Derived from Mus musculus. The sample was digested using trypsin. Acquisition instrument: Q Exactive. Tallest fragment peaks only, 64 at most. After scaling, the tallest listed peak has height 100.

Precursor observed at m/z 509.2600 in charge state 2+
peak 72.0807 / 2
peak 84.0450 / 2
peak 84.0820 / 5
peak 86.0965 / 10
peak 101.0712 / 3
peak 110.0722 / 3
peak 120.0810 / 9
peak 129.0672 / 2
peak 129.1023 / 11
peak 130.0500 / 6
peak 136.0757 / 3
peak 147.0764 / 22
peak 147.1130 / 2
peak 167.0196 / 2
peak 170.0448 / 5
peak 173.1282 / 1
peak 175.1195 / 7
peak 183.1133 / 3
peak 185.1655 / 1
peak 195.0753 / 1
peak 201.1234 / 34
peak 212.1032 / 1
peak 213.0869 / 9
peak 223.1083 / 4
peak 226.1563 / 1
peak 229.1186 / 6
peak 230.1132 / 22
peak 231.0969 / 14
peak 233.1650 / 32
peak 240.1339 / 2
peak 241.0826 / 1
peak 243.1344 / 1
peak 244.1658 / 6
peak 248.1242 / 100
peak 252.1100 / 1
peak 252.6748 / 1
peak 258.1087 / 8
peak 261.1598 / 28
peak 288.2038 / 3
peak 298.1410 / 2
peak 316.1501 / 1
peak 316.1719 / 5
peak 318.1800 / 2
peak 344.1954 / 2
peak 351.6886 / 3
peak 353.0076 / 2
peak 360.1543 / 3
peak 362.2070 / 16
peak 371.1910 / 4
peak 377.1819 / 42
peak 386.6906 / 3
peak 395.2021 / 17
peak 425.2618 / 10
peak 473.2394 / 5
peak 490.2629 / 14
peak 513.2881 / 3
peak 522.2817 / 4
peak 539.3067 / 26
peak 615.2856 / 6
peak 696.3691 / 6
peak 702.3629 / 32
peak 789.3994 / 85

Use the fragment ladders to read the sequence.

For the precursor at m/z 509.2600 in charge state 2+, the neutral mass is 1016.505 Da.

The y ions, taken from the C-terminus, build up from water plus a proton (19.018):
y1 175.1195: +156.1017 = R
y2 288.2038: +113.0843 = L/I
y3 425.2618: +137.0580 = H
y4 539.3067: +114.0449 = N
y5 702.3629: +163.0562 = Y
y6 789.3994: +87.0365 = S
MH+ exceeds the last y ion by 228.11, corresponding to a gap that could be D + L/I, or E + V

b ladder (N-terminus first), start = proton (1.007):
b2 229.1186: +228.1113 = a gap that could be D + L/I, or E + V, or M + P
b3 316.1501: +87.0315 = S

The steps fix (228.1113 Da)SYNHLR, where a mass stands for residues that they leave open. L stands for leucine or isoleucine, which have the same mass.

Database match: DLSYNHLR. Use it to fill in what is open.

228.1113 = DL (calculated 228.111)
Peptide mass: 1016.504 Da (calculated).

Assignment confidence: 0.95
Peaks accounted for: [(789.40, "y6"), (201.12, "a2"), (702.36, "y5"), (539.31, "y4"), (395.20, "y6++"), (86.10, "imm(L/I)"), (425.26, "y3"), (175.12, "y1"), (229.12, "b2"), (522.28, "y4-NH3"), (386.69, "y6-NH3++"), (136.08, "imm(Y)"), (288.20, "y2"), (351.69, "y5++"), (110.07, "imm(H)"), (298.14, "b3-H2O"), (316.15, "b3")]